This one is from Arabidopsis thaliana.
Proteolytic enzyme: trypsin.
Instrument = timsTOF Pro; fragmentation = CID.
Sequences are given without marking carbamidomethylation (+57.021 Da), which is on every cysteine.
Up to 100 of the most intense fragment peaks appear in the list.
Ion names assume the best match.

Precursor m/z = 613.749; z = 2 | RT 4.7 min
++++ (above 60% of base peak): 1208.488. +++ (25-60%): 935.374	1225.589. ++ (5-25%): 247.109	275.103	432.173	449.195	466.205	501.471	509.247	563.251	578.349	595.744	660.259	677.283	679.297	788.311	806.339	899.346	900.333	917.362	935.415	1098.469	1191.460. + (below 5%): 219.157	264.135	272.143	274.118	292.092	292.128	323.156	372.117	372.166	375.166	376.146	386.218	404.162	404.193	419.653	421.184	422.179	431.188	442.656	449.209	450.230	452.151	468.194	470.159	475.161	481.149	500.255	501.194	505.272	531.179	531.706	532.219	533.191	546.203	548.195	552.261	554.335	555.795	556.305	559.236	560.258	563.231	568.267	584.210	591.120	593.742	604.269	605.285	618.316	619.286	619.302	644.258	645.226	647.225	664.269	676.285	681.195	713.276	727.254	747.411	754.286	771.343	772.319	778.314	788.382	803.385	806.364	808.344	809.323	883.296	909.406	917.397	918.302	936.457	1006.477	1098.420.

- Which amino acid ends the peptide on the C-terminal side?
  R (arginine).

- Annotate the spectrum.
  449.195 -> y3 +CNR, 563.231 -> y4 +N, 677.283 -> y5 +N, 806.339 -> y6 +E, 935.374 -> y7 +E, 468.194 -> y7++, 1098.420 -> y8 +Y, 292.128 -> b2 +QY, 664.269 -> b5 +EEN, 778.314 -> b6 +N, 432.173 -> y3-NH3, 546.203 -> y4-NH3, 660.259 -> y5-NH3, 788.311 -> y6-H2O, 917.362 -> y7-H2O, 274.118 -> b2-H2O, 275.103 -> b2-NH3, 533.191 -> b4-NH3, 647.225 -> b5-NH3, 264.135 -> a2

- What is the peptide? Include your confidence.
  QYEENNCNR
Chance of being right: 99%

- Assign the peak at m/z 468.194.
  The peak at m/z 468.194 belongs to y7++, i.e. the last 7 residues (EENNCNR), charge 2+.